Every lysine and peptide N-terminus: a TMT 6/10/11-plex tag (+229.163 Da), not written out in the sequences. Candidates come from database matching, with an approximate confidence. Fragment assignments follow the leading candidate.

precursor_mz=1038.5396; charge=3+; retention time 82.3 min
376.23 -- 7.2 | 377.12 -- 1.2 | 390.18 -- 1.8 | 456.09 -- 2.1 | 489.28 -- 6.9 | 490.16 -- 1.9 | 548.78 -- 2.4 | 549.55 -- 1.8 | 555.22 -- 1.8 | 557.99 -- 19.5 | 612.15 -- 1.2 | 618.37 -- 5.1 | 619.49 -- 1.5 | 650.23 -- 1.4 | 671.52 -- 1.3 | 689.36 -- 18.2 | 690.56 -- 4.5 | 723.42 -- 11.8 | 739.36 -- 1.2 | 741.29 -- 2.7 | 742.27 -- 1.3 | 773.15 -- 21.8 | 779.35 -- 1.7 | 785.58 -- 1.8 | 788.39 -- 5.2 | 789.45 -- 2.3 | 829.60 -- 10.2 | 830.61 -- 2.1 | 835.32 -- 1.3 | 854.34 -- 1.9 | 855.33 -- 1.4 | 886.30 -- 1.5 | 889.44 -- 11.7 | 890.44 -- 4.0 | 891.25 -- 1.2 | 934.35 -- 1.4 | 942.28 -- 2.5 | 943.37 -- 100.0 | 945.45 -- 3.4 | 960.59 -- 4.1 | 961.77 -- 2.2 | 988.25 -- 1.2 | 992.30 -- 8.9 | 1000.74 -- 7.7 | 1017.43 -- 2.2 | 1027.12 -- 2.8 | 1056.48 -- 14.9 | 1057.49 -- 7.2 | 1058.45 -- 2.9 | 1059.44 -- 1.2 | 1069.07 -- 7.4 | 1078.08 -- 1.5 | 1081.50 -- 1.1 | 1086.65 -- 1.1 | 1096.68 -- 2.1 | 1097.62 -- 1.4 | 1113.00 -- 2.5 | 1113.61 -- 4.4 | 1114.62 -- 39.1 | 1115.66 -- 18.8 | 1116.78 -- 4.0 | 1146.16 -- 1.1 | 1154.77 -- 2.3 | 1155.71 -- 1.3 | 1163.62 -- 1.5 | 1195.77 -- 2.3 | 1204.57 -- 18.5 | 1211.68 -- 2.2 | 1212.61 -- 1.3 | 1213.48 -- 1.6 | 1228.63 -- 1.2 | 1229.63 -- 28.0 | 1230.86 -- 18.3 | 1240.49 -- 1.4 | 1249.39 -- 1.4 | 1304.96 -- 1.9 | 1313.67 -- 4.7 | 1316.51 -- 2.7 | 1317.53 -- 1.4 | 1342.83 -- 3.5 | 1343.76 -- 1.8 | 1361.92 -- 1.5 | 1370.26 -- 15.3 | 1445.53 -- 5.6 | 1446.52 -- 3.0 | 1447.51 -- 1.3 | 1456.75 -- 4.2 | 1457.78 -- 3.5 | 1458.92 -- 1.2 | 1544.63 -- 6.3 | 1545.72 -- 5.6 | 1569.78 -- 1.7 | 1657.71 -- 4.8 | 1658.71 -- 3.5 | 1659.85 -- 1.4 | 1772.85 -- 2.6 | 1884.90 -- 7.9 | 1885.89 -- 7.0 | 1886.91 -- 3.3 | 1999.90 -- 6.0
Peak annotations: y(1)+ at 376.23, y(2)+ at 489.28, y(3)+ at 618.37, y(4)+ at 689.36, y(5)+ at 788.39, y(6)+ at 889.44, y(7)+ at 960.59, y(8)+ at 1017.43, y(9)+ at 1114.62, y(9)++ at 557.99, y(10)+ at 1229.63, y(11)+ at 1342.83, y(12)+ at 1456.75, b(5)+ at 942.28, b(6)+ at 1056.48, b(8)+ at 1316.51, b(9)+ at 1445.53, b(9)++ at 723.42, b(10)+ at 1544.63, b(10)++ at 773.15, b(11)+ at 1657.71, b(11)++ at 829.60, b(13)+ at 1884.90, b(13)++ at 943.37, b(14)+ at 1999.90, b(17)++ at 1113.00, y(9)-H2O+ at 1096.68, y(10)-H2O+ at 1211.68, b(19)-H2O++ or b(19)-NH3++ at 1204.57, y(1)+ M+1 at 377.12, y(2)+ M+1 at 490.16, y(3)+ M+1 at 619.49, y(4)+ M+1 at 690.56, y(5)+ M+1 at 789.45, y(7)+ M+1 at 961.77, b(6)+ M+1 at 1057.49, y(9)-H2O+ M+1 at 1097.62, y(9)+ M+1 at 1115.66, y(10)-H2O+ M+1 at 1212.61, b(8)+ M+1 at 1317.53, y(11)+ M+1 at 1343.76, b(9)+ M+1 at 1446.52, y(12)+ M+1 at 1457.78, b(10)+ M+1 at 1545.72, b(11)+ M+1 at 1658.71, b(13)+ M+1 at 1885.89
Leading candidate: EYQEYNPYEVLNLDPGATVAEIK (prob. 0.99)
Modifications: only the fixed ones; Formula: C136[13C]8H219N29[15N]2O45; Matched intensity: 74%; Bonds covered: 17 of 22; Protein's organism: Homo sapiens

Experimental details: The sample material stems from Homo sapiens. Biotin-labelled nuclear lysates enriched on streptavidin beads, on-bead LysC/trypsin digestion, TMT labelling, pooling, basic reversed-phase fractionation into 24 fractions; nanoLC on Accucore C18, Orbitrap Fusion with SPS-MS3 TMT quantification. Digestion enzyme: trypsin. For these measurements the instrument was LTQ Orbitrap and fragmentation was done by CID. Low-resolution MS/MS; allow 0.5 m/z on fragment masses.